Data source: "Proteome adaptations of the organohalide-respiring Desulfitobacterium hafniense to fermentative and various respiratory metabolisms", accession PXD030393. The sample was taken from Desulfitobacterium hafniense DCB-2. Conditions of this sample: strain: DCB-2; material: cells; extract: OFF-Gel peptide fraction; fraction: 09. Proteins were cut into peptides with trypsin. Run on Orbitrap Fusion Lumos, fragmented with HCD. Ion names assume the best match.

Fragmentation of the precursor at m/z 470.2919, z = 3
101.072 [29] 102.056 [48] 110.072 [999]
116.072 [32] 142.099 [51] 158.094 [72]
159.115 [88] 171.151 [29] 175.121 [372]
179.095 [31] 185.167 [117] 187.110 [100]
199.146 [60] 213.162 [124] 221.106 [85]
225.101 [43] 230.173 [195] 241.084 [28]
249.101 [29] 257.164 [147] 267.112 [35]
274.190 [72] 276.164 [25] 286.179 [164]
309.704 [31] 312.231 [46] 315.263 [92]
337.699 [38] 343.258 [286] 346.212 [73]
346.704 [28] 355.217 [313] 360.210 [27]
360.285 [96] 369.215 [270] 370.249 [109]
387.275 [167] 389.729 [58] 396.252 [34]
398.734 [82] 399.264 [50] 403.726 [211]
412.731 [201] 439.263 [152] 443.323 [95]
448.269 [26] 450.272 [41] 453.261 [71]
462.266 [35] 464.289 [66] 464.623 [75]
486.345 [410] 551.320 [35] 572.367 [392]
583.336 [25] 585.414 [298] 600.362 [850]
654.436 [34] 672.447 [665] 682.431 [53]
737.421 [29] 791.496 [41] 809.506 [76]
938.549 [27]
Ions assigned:
175.121,y1
274.190,y2
387.275,y3
486.345,y4
585.414,y5
672.447,y6
809.506,y7
938.549,y8
343.258,b1
600.362,b3
737.421,b4
369.215,b4 2+
412.731,b5 2+
462.266,b6 2+
158.094,y1-NH3
257.164,y2-NH3
370.249,y3-NH3
654.436,y6-H2O
791.496,y7-H2O
396.252,y7-H2O 2+
583.336,b3-NH3
360.210,b4-H2O 2+
403.726,b5-H2O 2+
453.261,b6-H2O 2+
315.263,a1
443.323,a2
572.367,a3
464.289,parent-H2O 3+
159.115,internal-SV-CO
171.151,internal-VV-CO
185.167,internal-VL-CO
187.110,internal-SV
199.146,internal-VV
213.162,internal-VL
225.101,internal-HS
249.101,internal-EH-H2O
267.112,internal-EH
286.179,internal-SVV
312.231,internal-VVL
399.264,internal-SVVL
101.072,Imm-Q
102.056,Imm-E
110.072,Imm-H
230.173,intact tag
464.623,parent-H2O 3+ 13C
Peptide candidates:
1. (+229.16)-LQEHSVVLVR (prob. 99%)
Calculated mass: 1407.8401 Da
Explained intensity: 85%
Bond coverage: 9 of 9
Observed mass: 1407.854 Da
Peptide ends: one end was not made by the enzyme
Order not shown by the fragments: none